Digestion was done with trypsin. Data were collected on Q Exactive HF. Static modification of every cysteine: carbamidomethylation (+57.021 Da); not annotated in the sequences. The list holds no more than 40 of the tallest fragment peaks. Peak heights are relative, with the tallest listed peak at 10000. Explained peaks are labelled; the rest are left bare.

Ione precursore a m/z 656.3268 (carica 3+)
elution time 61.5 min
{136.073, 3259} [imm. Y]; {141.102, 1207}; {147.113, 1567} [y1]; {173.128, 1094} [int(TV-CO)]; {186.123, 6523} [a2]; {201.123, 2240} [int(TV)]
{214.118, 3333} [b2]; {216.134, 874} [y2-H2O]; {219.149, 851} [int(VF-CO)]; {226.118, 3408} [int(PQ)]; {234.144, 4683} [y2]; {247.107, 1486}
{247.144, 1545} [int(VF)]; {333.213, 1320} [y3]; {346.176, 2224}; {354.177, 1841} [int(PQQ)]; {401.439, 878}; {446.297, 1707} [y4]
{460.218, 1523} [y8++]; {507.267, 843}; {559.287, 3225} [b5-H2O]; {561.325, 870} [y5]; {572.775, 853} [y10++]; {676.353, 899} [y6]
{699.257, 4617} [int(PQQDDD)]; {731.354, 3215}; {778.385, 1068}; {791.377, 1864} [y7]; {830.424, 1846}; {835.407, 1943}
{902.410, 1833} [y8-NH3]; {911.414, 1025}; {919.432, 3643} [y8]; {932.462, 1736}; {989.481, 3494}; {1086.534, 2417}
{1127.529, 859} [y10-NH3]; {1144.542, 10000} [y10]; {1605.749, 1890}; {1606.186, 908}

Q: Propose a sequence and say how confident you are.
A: NVYTVFVPQQDDDIVSK (very strong)
Apparently also in the isolation window: ILPGPGPFNWSK [z=2] - y6 778.39, y7 835.41, y8 932.46, y9 989.48, y10 1086.53